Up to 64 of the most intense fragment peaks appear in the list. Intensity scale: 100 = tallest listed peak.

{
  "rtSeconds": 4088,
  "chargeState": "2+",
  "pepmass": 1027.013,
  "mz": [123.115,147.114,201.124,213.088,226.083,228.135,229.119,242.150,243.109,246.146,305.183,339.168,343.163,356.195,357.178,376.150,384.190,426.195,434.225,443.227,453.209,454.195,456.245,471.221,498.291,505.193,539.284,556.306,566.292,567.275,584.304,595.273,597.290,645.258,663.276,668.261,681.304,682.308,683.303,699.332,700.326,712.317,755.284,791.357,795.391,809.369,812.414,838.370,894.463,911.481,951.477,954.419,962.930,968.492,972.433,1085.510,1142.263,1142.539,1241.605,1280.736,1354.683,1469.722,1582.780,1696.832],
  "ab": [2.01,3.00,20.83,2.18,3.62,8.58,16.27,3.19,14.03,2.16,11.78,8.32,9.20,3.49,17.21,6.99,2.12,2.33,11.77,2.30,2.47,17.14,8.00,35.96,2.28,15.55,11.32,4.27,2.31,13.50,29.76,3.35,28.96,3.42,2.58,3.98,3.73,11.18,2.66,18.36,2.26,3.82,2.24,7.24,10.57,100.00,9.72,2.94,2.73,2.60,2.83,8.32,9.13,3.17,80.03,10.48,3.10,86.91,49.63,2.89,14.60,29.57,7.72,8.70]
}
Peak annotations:
147.11	y1 +K
305.18	y3 +SA
434.23	y4 +E
597.29	y5 +Y
712.32	y6 +D
809.37	y7 +P
972.43	y8 +Y
1085.51	y9 +I
1142.54	y10 +G
1241.61	y11 +V
1354.68	y12 +I
1469.72	y13 +D
1696.83	y15 +NL
229.12	b2 +DL
357.18	b3 +Q
471.22	b4 +N
584.30	b5 +L
699.33	b6 +D
812.41	b7 +I
911.48	b8 +V
791.36	y7-H2O
954.42	y8-H2O
339.17	b3-H2O
453.21	b4-H2O
454.20	b4-NH3
566.29	b5-H2O
567.28	b5-NH3
682.31	b6-NH3
795.39	b7-NH3
894.46	b8-NH3
951.48	b9-NH3
201.12	a2
443.23	a4
556.31	a5
213.09	PD internal
228.14	NL internal
242.15	LQ internal
243.11	QN internal
343.16	NLD internal
356.20	LQN internal
376.15	YPD internal
456.25	NLDI internal
505.19	PDYE internal
Potential peptides:
1. DLQNLDIVGIYPDYESAK (99%)
Monoisotopic mass: 2052.0052 Da
Share of listed intensity explained: 91%
Backbone bonds with an ion: 15 of 17
Organism: Brucella abortus
Stretches of unproven order: D1-L2, S16-A17

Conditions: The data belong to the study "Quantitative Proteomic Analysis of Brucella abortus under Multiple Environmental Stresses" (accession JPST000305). This sample is of Brucella abortus origin. Sample details: strain: 104-M; material: cells. For digestion, trypsin was used. The mass spectrometer was Q Exactive.